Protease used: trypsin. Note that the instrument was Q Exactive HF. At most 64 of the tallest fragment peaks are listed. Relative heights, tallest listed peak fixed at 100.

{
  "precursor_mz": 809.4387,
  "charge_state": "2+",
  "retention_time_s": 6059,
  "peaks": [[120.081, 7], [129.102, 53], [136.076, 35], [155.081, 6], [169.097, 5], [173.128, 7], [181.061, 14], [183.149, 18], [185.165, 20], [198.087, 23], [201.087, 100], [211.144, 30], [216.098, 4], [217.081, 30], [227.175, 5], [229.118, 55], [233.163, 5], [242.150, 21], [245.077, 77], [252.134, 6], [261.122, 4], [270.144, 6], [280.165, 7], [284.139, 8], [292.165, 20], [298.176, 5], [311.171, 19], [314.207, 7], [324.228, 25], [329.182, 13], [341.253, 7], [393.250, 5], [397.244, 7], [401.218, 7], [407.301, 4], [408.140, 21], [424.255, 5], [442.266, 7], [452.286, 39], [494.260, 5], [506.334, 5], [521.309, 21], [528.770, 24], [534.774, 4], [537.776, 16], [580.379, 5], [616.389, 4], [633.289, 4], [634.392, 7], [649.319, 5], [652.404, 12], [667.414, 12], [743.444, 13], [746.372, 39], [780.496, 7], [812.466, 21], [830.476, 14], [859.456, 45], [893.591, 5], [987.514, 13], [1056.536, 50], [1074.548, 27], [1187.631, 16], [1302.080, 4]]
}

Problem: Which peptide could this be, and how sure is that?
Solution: {"DEYKPILQSLIVEA": "99%"}

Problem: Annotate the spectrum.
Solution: {"136.076": "Imm-Y", "183.149": "int. PI-CO", "198.087": "int. QS-H2O", "201.087": "y2-H2O", "211.144": "int. PI", "216.098": "int. QS", "217.081": "a2", "227.175": "int. IL", "229.118": "int. VE", "242.150": "int. LQ", "245.077": "b2", "292.165": "int. YK", "311.171": "int. LQS-H2O", "314.207": "int. SLI", "324.228": "int. PIL", "329.182": "int. LQS", "408.140": "b3", "442.266": "int. ILQS", "452.286": "int. PILQ", "494.260": "b8^2", "528.770": "b9-H2O^2", "537.776": "b9^2", "633.289": "b5", "652.404": "int. PILQSL", "746.372": "b6", "859.456": "b7", "987.514": "b8", "1056.536": "b9-H2O", "1074.548": "b9", "1187.631": "b10"}

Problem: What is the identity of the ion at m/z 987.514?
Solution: What appears at m/z 987.514 is b8, namely the first 8 residues (DEYKPILQ), charge 1+.

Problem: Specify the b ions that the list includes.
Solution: b2, b3, b5, b6, b7, b8, b9 and b10.

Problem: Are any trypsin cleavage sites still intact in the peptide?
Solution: No missed cleavages.

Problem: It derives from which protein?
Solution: V-type proton ATPase subunit E (VMA4, P22203), residues 115 to 128.